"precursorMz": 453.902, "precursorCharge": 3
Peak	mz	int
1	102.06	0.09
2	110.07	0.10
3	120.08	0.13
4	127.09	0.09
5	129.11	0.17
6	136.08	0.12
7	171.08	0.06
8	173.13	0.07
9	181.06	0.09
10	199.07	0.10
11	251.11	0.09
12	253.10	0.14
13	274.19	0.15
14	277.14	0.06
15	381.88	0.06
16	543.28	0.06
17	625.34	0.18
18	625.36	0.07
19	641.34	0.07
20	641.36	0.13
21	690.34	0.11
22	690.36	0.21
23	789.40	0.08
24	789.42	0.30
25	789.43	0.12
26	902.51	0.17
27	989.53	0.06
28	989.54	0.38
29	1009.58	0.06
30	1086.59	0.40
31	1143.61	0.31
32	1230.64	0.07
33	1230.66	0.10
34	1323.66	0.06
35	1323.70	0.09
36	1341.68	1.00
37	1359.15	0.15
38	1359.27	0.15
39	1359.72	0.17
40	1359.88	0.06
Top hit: ESGPSIVHRKCF - high, 99%
Modifications: none
Chemical formula: C59H94N18O17S
Calculated mass: 1358.6765 Da
Bonds covered: 7 of 11
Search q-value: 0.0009
Measured neutral mass: 1358.684 Da
Order not fixed by the main ion series: H8-F12
Annotation:
b(2)-H2O: 199.07
y(10)+++: 381.88
y(5): 690.36
b(8)-H2O: 789.40
y(6): 789.42
y(7): 902.51
y(8): 989.54
y(9): 1086.59
y(10): 1143.61
y(11): 1230.64

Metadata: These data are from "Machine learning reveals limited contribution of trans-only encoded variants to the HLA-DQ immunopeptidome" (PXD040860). The sample under study is from Homo sapiens. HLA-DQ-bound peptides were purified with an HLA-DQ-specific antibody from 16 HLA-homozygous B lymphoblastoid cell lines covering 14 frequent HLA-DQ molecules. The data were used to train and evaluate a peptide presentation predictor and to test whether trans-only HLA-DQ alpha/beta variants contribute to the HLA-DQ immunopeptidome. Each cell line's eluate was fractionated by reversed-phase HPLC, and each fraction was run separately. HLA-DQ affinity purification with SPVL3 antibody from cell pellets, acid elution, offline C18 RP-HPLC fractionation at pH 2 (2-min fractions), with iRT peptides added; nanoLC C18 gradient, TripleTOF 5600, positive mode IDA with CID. Experimental condition: run type: fraction series; strain: IHW09100; material: HLA-homozygous B lymphoblastoid cells; medium: RPMI with 15% fetal bovine serum and sodium pyruvate; extract: HLA-DQ-bound peptides (SPVL3 antibody affinity eluate); fraction: RP-HPLC fraction 19. No protease step here; the peptides were measured undigested. Data were collected on TripleTOF 5600.